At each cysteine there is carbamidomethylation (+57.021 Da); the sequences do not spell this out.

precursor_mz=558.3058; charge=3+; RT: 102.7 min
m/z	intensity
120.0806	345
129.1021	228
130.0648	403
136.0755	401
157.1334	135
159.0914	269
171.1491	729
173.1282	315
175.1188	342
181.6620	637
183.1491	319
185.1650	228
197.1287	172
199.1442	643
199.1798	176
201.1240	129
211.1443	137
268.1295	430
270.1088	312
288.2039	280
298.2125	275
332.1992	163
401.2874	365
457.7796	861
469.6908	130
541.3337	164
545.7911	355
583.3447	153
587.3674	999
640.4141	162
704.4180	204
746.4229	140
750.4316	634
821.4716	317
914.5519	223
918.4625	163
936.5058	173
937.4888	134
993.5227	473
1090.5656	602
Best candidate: VVVPSTPGDAYWLLR (prob. 99%)
Monoisotopic mass: 1671.8984 Da
Intensity explained: 56%
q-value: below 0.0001
Source protein: 3-methyl-2-oxobutanoate dehydrogenase subunit beta (bkdB, P9WIS1)
Residues: 167-181
Species: Mycobacterium tuberculosis
Observed mass: 1671.896 Da
Order taken from the database: P4-T6
Fragment ions:
587.37 → y4
171.15 → a2
199.14 → b2
750.43 → y5
1090.57 → y9
993.52 → y8
136.08 → Y immonium
401.29 → y3
545.79 → y9^2
175.12 → y1
821.47 → y6
270.11 → internal-PGD
288.20 → y2
298.21 → b3
159.09 → W immonium
936.51 → y7
197.13 → internal-VP
583.34 → b6

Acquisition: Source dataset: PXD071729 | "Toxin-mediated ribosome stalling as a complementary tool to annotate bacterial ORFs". Derived from Mycobacterium tuberculosis H37Rv. The peptides come from proteins digested with trypsin. The mass spectrometer used for acquisition was Orbitrap Eclipse.